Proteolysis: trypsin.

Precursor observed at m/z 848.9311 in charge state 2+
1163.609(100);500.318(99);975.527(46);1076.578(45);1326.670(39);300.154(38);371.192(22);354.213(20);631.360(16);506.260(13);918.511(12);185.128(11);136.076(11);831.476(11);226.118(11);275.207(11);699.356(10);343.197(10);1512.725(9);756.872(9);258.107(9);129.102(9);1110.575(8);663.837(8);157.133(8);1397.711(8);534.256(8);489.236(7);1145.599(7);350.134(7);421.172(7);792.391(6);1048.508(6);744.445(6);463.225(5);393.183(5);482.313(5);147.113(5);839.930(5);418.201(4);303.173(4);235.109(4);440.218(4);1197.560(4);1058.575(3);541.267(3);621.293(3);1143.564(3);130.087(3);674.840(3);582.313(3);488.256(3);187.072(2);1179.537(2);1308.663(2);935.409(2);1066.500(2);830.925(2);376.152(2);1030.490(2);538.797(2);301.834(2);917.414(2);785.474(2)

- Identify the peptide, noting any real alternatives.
  LADAYSTGSSLMPQKK
Reliability: 99%

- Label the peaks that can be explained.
  147.113 [y1]; 275.207 [y2]; 500.318 [y4]; 631.360 [y5]; 744.445 [y6]; 831.476 [y7]; 918.511 [y8]; 975.527 [y9]; 1076.578 [y10]; 538.797 [y10^2]; 1163.609 [y11]; 582.313 [y11^2]; 1326.670 [y12]; 663.837 [y12^2]; 1397.711 [y13]; 699.356 [y13^2]; 1512.725 [y14]; 756.872 [y14^2]; 792.391 [y15^2]; 185.128 [b2]; 300.154 [b3]; 371.192 [b4]; 534.256 [b5]; 621.293 [b6]; 1066.500 [b11]; 129.102 [y1-18]; 130.087 [y1-17]; 1058.575 [y10-18]; 1145.599 [y11-18]; 1308.663 [y12-18]; 935.409 [b10-18]; 1179.537 [b12-18]; 157.133 [a2]; 343.197 [a4]; 506.260 [a5]; 839.930 [prec-18^2]; 187.072 [int AD]; 226.118 [int PQ]; 235.109 [int AY]; 258.107 [int ADA]; 350.134 [int DAY]; 354.213 [int PQK]; 421.172 [int ADAY]; 136.076 [imm Y]

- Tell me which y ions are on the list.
  y1, y2, y4, y5, y6, y7, y8, y9, y10, y11, y12, y13, y14 and y15.